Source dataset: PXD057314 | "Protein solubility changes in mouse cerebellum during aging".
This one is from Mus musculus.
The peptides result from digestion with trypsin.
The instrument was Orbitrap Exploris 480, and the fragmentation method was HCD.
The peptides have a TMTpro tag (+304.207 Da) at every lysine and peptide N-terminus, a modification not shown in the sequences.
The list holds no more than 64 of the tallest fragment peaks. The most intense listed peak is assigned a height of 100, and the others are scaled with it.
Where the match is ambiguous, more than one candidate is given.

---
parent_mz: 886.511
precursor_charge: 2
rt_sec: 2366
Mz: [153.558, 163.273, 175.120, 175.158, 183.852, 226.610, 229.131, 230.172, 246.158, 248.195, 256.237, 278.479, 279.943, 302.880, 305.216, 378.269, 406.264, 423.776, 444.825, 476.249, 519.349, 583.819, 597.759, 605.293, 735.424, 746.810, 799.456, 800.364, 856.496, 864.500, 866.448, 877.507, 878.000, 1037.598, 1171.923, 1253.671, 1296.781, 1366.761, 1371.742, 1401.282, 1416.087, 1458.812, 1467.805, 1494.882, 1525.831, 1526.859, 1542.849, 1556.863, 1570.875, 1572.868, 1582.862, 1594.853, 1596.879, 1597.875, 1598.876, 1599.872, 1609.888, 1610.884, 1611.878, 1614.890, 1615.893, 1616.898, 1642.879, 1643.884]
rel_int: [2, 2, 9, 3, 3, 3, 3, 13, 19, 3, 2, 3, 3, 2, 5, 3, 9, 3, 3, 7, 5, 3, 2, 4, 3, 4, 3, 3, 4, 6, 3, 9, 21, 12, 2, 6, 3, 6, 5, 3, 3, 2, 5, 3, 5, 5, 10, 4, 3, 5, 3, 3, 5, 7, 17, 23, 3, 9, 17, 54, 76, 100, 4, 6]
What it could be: {"TLSEKETEAR": 0.99}
Chemical formula: C63[13C]14H132N16[15N]4O26
Theoretical neutral mass: 1770.9973 Da
Intensity explained: 23%
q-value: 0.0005
Protein match: Nucleoprotein TPR (Tpr, F6ZDS4)
Species: Mus musculus
Peak assignments: 878.000 precursor-NH3(2+); 246.158 y_2; 1037.598 y_6; 406.264 b_1; 175.120 y_1; 877.507 precursor-H2O(2+); 476.249 y_4; 1366.761 y_9; 1253.671 y_8; 519.349 b_2; 305.216 intact tag; 1526.859 b_8; 605.293 y_5; 799.456 b_9(2+); 1296.781 b_6; 378.269 a_1; 735.424 b_4; 229.131 y_2-NH3; 583.819 y_7(2+)